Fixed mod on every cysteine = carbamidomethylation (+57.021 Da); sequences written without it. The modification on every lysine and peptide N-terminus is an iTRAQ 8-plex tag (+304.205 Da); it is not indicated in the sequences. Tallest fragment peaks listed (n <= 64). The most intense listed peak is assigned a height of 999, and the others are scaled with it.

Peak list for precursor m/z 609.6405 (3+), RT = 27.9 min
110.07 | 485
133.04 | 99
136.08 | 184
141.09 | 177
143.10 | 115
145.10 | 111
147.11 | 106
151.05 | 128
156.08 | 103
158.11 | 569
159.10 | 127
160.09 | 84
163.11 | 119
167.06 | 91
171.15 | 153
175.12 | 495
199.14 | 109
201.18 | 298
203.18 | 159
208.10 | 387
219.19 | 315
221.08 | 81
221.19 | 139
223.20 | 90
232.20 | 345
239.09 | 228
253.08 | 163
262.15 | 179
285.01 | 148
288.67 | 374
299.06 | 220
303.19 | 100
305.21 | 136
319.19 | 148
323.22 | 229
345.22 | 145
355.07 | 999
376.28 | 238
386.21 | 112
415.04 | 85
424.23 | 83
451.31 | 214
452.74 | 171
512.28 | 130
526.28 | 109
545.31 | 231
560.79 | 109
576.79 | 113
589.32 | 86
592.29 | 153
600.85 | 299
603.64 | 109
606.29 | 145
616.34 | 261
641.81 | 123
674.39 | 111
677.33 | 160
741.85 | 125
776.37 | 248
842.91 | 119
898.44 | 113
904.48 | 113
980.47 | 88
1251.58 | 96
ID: RDSPSGFCAAEAVR
Conf.: confident, 99%
Not ruled out: none
Formula: C69[13C]7H123N24[15N]O25S
Monoisotopic mass: 1825.9048 Da
Mass error: -2.8 ppm
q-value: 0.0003
Protein match: Uncharacterized protein (C7M84_024342, A0A3R7QXX3)
Residues: 89-102
Measured neutral mass: 1825.900 Da
Residues the ladder does not order: R1-D2, S3-S5, A12-V13
Assignments:
133.04 immonium C(cam)
175.12 y1
288.67 b2^2
345.22 y3
424.23 b5^2
452.74 b6^2
526.28 b7^2
545.31 y5
603.64 p-H2O^3
606.29 b8^2
616.34 y6
641.81 b9^2
677.33 b10^2
741.85 b11^2
776.37 y7
904.48 b6
980.47 y9
1251.58 y12

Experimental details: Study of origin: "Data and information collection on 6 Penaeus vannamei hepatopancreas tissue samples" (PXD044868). The specimen is from Penaeus vannamei. Experimental condition: material: hepatopancreas; treatment: white spot syndrome virus infection; time: 12 h post infection. Digestion was done with trypsin. The mass spectrometer used for acquisition was Q Exactive HF.